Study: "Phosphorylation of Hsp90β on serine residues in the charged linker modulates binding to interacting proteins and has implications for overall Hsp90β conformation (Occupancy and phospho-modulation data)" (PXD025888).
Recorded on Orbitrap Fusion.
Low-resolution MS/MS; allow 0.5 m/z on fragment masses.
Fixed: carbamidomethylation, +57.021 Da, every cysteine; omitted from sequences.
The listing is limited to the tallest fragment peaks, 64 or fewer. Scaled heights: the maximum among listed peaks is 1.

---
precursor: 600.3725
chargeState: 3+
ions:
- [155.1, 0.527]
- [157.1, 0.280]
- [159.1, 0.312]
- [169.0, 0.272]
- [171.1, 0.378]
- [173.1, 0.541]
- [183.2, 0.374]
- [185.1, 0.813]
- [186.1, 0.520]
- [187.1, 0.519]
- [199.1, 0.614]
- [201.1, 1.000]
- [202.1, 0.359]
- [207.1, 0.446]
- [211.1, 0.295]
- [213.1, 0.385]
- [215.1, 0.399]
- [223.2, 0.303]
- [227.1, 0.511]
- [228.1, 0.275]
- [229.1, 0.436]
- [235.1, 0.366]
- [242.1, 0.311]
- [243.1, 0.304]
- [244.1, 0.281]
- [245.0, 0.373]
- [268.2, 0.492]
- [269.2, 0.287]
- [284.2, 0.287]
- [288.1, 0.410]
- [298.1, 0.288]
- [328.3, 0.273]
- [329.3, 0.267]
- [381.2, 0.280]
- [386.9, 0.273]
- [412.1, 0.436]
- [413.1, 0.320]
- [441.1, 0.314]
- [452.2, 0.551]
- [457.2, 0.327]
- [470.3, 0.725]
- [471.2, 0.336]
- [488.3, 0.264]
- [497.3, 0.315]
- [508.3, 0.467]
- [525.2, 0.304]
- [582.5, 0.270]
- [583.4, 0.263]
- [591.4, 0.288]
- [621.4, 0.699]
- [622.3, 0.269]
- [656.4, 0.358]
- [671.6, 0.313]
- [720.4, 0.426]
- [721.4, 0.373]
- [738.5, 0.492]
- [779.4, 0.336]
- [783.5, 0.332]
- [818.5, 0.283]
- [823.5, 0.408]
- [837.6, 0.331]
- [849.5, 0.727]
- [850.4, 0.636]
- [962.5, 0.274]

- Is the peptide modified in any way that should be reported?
  Yes. Modification(s): a heavy SILAC label on R2 and a heavy SILAC label on K15.

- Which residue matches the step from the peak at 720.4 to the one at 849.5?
  The gap equals 129.1 and corresponds to glutamate (E), which has a residue mass of 129.0.

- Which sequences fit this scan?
  1. VR[Label:13C(6)15N(4)]LELVELVEDLLLK[Label:13C(6)15N(2)] (prob. 0.99)

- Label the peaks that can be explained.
  155.1  y1
268.2  y2
381.2  y3
508.3  b4
591.4  y5-H2O
621.4  b5
622.3  b5 M+1
720.4  b6
738.5  y6
823.5  b14(2+)
837.6  y7
849.5  b7
962.5  b8

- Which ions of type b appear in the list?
  b4, b5, b6, b7, b8 and b14.

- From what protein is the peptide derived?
  TELO2-interacting protein 1 homolog (TTI1, O43156), residues 306 to 320.

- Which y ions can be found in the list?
  y1, y2, y3, y6 and y7.

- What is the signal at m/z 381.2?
  Peak m/z 381.2 -> y3: the last 3 residues (LLK), charge 1+.